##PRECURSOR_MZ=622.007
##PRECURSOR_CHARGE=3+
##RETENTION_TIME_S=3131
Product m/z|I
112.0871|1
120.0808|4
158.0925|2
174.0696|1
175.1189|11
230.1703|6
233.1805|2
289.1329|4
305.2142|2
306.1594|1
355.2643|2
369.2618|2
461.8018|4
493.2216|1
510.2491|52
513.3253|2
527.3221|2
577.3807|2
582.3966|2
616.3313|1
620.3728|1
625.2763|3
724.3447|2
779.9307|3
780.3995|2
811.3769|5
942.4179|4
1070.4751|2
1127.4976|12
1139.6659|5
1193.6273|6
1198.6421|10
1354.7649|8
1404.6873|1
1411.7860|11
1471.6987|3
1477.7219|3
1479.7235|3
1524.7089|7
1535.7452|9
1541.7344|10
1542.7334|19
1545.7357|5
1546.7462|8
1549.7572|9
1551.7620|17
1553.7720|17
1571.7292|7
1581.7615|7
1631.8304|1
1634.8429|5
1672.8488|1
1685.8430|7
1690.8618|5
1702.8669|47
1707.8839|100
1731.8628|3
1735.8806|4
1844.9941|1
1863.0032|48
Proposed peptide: (tmtpro)-K(tmtpro)GQMSVDGFMR 99%
Formula: C68[13C]14H136N18[15N]4O22S2
Calculated mass: 1862.9992 Da
Share of listed intensity explained: 26%
Organism: Rattus norvegicus
Explained peaks: 510.25 y4+, 1127.50 y10+, 175.12 y1+, 1411.79 b8+, 1354.76 b7+, 811.38 y7+, 942.42 y8+, 120.08 imm. F, 461.80 b3++, 289.13 y2-NH3+, 625.28 y5+, 779.93 b9++, 527.32 b4++, 724.34 y6+, 369.26 b1++, 158.09 y1-NH3+, 305.21 tag ion, 1070.48 y9+, 620.37 b6++, 493.22 y4-NH3+, 112.09 imm. R-NH3, 616.33 precursor-NH3+++, 306.16 y2+

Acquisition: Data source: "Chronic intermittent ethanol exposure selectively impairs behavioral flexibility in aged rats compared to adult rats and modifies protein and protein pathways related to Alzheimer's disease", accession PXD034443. The sample was prepared from Rattus norvegicus. Conditions of this sample: material: hippocampus; time: young adult (8 weeks old at start); tmt mix: ethanol gavage and water gavage rats; fraction: 13. The proteins were cleaved with trypsin. The mass spectrometer used for acquisition was Q Exactive HF.